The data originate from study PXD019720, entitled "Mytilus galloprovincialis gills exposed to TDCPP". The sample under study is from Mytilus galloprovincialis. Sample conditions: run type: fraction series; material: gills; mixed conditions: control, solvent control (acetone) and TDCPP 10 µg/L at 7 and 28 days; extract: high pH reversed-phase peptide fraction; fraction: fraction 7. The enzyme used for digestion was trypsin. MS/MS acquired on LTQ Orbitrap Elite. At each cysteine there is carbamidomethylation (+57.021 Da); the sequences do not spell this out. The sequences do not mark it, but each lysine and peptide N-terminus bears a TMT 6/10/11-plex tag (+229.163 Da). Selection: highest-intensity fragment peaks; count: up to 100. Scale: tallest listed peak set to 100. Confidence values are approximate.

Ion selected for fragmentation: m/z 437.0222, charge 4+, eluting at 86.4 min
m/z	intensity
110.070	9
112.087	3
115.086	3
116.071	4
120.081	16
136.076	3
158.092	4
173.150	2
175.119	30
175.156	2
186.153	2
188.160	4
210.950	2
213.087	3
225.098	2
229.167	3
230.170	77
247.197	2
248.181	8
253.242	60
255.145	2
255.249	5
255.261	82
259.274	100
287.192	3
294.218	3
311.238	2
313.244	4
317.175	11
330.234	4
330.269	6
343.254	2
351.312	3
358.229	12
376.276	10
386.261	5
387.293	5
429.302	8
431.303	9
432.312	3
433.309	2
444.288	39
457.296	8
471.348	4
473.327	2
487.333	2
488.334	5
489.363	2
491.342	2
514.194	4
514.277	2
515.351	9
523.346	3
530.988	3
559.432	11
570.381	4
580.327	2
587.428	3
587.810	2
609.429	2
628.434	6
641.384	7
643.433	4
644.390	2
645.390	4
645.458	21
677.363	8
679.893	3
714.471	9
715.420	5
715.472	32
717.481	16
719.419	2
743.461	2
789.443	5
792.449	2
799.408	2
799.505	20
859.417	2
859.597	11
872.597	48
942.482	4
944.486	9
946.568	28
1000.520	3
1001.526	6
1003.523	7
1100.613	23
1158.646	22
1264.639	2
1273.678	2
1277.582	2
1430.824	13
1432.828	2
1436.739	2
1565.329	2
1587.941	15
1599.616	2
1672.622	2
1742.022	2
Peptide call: KPDWDLKR - 0.90
Theoretical neutral mass: 1744.0604 Da; Share of listed intensity explained: 27%; Bonds covered: 4 of 7; Order not fixed by the main ion series: P2-D3, W4-D5, L6-K7
What each peak is: {"230.170": "whole tag", "175.119": "y1", "946.568": "y5", "1100.613": "b5", "1158.646": "y7", "645.458": "y3", "799.505": "b3", "559.432": "a1", "515.351": "y2-17", "628.434": "y3-17", "158.092": "y1-17", "587.428": "b1", "294.218": "b1^2+", "112.087": "immonium R-17", "743.461": "y4-17"}